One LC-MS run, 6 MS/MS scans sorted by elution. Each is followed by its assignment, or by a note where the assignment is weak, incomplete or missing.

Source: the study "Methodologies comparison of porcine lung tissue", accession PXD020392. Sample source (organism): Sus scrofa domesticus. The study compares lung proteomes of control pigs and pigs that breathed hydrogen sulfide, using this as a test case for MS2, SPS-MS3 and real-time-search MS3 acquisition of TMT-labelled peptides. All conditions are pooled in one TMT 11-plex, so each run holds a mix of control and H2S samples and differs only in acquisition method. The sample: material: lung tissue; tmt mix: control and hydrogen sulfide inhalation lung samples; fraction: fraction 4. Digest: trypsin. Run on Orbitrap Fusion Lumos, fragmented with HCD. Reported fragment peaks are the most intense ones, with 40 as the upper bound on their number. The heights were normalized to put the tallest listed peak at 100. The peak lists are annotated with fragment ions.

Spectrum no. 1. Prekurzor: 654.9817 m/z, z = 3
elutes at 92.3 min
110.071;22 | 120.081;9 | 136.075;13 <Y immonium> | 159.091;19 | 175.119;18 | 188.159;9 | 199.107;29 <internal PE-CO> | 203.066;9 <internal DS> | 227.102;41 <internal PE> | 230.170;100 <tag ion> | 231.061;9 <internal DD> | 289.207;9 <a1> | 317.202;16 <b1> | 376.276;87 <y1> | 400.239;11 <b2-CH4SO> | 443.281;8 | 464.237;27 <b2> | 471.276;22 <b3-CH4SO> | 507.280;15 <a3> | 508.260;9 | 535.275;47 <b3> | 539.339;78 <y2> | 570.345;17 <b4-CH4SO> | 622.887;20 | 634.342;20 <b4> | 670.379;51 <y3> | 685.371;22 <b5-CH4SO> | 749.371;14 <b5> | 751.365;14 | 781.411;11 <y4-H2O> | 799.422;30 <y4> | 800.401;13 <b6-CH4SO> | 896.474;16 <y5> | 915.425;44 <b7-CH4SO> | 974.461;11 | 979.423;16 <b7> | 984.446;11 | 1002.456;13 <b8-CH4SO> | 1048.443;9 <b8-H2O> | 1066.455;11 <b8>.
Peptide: (+229.16)-SM(+15.99)AVDDDSPEMYK(+229.16) isolated at M+1 (prob. 99%)
Calculated monoisotopic mass: 1960.9164 Da
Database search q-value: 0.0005
Residues whose order the peaks leave open: none

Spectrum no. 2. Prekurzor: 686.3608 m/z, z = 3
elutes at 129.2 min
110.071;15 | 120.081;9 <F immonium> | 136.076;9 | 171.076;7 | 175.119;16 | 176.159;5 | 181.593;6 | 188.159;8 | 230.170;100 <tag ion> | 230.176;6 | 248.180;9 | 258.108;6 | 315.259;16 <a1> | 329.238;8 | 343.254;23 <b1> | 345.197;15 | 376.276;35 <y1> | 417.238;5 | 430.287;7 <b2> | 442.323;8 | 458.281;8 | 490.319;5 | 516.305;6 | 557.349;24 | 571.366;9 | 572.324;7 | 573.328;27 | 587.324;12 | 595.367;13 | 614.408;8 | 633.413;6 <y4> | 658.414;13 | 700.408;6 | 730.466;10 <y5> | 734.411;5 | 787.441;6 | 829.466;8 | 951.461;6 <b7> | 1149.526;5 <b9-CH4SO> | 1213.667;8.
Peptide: (+229.16)-LSSGFDDM(+15.99)DLPSAVK(+229.16) isolated at M+1 (prob. 80%)

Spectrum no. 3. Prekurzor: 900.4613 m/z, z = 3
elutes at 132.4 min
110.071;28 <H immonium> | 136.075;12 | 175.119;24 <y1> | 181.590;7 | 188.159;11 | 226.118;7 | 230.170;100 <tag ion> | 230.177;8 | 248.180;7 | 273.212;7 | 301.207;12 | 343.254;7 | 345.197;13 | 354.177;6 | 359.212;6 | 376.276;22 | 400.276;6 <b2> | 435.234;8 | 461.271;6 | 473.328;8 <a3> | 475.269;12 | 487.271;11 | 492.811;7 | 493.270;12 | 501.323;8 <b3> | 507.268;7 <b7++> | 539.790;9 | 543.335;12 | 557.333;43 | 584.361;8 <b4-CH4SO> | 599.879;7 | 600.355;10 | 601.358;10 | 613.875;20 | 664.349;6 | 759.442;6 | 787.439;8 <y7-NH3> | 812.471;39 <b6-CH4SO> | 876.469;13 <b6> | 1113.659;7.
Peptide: (+229.16)-GLTM(+15.99)LDHEQVSPEDPGAQFLIR isolated at M+1 (prob. 50%) or (+229.16)-SLAAASRGPPGTSEQDGGGSGVREAR (prob. 10%)

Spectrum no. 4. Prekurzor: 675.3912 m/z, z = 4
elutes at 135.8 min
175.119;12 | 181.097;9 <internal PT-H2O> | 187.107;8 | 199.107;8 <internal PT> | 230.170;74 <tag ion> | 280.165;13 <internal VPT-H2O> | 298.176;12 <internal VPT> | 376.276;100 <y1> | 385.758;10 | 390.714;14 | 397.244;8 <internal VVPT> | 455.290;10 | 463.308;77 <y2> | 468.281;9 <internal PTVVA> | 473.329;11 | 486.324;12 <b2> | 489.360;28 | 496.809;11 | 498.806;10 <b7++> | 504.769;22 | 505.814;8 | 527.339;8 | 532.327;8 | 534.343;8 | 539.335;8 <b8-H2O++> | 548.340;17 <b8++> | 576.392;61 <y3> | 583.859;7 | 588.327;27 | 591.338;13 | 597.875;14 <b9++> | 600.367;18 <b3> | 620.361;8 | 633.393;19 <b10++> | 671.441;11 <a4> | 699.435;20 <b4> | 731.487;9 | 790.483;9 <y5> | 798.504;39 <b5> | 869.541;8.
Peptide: K(+229.16)QNVVPTVVAVGSDVDADVLSK(+229.16) (prob. 95%)
Calculated monoisotopic mass: 2697.5318 Da
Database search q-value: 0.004
Residues whose order the peaks leave open: K1-Q2, P6-T7, V11-A17, D18-V19

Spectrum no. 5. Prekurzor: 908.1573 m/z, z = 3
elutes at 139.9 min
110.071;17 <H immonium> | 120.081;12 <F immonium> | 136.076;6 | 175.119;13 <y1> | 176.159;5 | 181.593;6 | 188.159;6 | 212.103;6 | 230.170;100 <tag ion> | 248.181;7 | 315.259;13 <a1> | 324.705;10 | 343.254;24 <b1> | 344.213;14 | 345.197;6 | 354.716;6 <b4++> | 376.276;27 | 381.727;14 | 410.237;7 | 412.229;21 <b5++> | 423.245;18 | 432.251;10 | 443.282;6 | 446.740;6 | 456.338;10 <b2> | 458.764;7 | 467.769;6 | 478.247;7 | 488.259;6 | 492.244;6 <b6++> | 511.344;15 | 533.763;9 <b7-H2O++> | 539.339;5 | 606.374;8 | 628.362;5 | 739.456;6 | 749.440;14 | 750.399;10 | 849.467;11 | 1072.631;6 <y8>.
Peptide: (+229.16)-ILHDDC(+57.02)TFLSAFGAVSK(+229.16)PER isolated at M+1 (prob. 80%)

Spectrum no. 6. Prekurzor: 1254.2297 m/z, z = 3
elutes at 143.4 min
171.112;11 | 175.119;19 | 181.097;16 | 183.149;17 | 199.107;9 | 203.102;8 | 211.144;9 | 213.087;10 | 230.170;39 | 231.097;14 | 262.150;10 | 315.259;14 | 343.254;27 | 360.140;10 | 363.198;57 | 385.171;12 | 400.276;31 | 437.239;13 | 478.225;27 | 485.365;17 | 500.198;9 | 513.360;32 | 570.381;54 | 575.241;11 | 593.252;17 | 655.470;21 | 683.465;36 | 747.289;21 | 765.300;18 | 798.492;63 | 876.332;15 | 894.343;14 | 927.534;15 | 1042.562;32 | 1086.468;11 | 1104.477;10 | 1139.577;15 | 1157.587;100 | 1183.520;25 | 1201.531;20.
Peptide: unknown